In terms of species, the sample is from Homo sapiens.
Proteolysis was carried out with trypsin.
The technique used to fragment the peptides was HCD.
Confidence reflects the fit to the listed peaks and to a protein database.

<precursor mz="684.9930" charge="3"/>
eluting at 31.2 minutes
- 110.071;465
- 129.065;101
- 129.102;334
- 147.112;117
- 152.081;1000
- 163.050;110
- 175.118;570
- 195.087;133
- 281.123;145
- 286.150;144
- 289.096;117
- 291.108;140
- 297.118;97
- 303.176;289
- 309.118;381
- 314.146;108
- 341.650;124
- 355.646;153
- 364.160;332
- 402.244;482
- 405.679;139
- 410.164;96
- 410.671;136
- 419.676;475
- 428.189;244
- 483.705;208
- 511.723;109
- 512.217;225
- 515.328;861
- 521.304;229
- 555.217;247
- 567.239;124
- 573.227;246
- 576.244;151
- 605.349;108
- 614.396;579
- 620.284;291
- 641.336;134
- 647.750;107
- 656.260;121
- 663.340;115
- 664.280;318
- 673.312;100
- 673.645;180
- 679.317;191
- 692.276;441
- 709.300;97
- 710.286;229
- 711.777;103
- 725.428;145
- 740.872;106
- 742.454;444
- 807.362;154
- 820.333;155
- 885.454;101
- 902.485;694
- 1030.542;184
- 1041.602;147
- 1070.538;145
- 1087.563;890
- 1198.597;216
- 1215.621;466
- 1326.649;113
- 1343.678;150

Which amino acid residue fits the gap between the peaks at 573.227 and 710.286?
The interval measures 137.059 and matches histidine (H), residue mass 137.059.

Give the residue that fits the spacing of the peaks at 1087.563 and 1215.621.
Observed 128.058, residue mass 128.059, matched to glutamine (Q).

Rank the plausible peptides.
- (+42.01)-HETYHQQGQC(+57.02)QVLVQR - 0.99

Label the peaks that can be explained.
175.118 (y1) | 303.176 (y2) | 402.244 (y3) | 515.328 (y4) | 614.396 (y5) | 742.454 (y6) | 902.485 (y7) | 1030.542 (y8) | 1087.563 (y9) | 1215.621 (y10) | 1343.678 (y11) | 740.872 (y12²⁺) | 309.118 (b2) | 410.164 (b3) | 573.227 (b4) | 710.286 (b5) | 355.646 (b5²⁺) | 419.676 (b6²⁺) | 483.705 (b7²⁺) | 512.217 (b8²⁺) | 576.244 (b9²⁺) | 656.260 (b10²⁺) | 286.150 (y2-NH3) | 725.428 (y6-NH3) | 885.454 (y7-NH3) | 1070.538 (y9-NH3) | 1198.597 (y10-NH3) | 1326.649 (y11-NH3) | 291.108 (b2-H2O) | 555.217 (b4-H2O) | 692.276 (b5-H2O) | 820.333 (b6-H2O) | 410.671 (b6-H2O²⁺) | 567.239 (b9-H2O²⁺) | 647.750 (b10-NH3²⁺) | 711.777 (b11-NH3²⁺) | 152.081 (a1) | 281.123 (a2) | 679.317 (precursor-NH3³⁺) | 289.096 (int(QC(+57.02))) | 314.146 (int(QQG)) | 110.071 (Imm-H)

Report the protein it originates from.
Telethonin (TCAP, O15273), residues 48 to 63.

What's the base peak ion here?
Ion a1 is the peak at m/z 152.081: the first residue (H), charge 1+, minus CO.